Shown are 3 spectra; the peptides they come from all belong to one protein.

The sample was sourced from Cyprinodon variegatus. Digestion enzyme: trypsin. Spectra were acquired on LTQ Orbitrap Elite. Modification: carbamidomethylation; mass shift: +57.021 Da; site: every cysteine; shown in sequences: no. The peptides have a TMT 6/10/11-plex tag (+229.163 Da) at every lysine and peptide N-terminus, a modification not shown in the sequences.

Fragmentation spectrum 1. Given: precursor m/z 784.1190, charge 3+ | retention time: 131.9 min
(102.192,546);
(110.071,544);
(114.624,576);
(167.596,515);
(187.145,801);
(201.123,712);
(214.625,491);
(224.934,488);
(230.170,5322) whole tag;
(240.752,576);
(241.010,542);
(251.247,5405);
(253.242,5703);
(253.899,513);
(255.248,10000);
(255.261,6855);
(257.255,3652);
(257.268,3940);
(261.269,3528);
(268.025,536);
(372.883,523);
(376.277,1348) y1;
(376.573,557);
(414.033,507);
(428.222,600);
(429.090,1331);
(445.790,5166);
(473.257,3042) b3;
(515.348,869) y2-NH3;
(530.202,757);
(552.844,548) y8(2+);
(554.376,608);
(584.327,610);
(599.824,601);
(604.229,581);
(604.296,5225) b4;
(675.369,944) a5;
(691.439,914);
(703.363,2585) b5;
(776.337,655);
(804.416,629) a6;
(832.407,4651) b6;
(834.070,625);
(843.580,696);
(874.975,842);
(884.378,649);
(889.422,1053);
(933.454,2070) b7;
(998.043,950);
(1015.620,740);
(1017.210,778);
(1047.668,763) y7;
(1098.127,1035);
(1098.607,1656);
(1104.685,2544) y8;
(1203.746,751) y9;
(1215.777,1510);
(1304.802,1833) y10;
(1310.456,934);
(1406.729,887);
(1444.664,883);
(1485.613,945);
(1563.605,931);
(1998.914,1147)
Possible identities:
1) GGEMVETLTVGSTTLIRK, 0.99

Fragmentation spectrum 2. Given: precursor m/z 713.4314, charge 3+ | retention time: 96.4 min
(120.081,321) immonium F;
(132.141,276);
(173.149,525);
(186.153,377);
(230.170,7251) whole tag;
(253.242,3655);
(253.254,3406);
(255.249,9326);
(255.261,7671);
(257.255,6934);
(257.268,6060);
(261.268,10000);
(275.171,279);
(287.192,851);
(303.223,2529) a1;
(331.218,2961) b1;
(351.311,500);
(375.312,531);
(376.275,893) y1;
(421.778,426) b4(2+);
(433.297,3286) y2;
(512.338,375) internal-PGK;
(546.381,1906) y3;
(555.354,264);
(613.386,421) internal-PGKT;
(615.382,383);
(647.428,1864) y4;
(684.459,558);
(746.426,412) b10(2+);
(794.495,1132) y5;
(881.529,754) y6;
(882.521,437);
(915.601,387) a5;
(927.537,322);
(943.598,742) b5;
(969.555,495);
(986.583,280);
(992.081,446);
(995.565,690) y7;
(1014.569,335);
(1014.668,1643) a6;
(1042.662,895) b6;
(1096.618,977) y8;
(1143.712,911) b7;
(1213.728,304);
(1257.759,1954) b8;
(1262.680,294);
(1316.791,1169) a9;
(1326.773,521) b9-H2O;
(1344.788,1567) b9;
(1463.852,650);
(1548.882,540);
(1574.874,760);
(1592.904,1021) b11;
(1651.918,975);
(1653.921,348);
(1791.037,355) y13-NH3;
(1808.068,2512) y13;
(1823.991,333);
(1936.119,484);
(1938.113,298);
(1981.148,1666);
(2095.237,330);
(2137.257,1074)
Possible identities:
1) TPGKTVTNSFTIGK, 0.99

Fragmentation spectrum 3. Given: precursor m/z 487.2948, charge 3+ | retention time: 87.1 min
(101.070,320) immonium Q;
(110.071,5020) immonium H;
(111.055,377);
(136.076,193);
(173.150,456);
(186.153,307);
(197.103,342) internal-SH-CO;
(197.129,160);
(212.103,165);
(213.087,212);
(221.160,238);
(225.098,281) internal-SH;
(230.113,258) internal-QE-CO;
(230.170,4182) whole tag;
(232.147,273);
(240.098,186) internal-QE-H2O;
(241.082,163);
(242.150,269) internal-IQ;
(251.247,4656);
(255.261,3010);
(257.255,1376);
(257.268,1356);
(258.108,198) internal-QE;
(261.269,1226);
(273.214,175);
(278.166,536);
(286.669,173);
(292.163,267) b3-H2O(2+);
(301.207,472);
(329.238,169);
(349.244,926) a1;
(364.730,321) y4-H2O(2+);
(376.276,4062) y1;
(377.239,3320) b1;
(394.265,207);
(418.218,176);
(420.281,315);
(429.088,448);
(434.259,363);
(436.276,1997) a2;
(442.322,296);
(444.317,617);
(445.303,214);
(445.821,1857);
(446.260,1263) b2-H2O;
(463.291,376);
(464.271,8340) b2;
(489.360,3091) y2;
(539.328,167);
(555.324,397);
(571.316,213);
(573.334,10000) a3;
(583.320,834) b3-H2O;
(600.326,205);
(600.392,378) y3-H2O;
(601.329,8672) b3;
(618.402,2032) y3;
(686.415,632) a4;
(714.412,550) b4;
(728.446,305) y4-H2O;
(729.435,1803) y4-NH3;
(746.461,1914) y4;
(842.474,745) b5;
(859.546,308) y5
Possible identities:
1) FSHIQELK, 0.99

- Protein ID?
  Fatty acid-binding protein, liver-type (A0A3Q2GN34).

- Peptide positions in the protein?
  TPGKTVTNSFTIGK (54-67), FSHIQELK (97-104), GGEMVETLTVGSTTLIRK (105-122).

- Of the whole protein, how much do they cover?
  Of the 126 residues in the protein, the peptides cover 40, or 32%.